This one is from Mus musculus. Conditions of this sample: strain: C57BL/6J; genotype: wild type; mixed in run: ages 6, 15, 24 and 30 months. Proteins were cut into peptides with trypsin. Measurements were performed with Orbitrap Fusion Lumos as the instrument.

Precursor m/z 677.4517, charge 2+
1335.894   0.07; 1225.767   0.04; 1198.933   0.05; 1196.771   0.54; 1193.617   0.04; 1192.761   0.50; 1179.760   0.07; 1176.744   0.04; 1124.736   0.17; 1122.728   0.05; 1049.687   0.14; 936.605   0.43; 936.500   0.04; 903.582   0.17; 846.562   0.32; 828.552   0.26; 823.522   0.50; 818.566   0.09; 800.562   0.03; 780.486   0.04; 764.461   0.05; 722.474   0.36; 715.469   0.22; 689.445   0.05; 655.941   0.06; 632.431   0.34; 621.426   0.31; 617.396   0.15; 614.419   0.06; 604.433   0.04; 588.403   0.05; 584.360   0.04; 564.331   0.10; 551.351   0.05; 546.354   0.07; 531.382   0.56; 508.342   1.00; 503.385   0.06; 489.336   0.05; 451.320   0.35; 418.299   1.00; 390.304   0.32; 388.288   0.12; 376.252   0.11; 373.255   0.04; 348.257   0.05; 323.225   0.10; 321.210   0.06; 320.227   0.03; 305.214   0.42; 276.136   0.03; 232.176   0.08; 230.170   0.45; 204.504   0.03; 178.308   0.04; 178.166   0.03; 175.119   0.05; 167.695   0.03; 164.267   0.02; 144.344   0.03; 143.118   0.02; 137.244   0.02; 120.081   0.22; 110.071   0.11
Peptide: (+304.21)-LLTTIGK(+304.21) [95%]
Formula: C50[13C]14H114N10[15N]4O16
Calculated monoisotopic mass: 1352.8888 Da
Error: +0.0 ppm
Share of listed intensity explained: 62%
Bonds covered: 6 of 6
Neutral mass: 1352.889 Da
Order taken from the database: none
Annotated peaks:
451.320	y1
508.342	y2
621.426	y3
722.474	y4
823.522	y5
936.605	y6
418.299	b1
531.382	b2
632.431	b3
846.562	b5
903.582	b6
614.419	b3-H2O
715.469	b4-H2O
828.552	b5-H2O
390.304	a1
503.385	a2
604.433	a3
818.566	a5
305.214	cleaved tag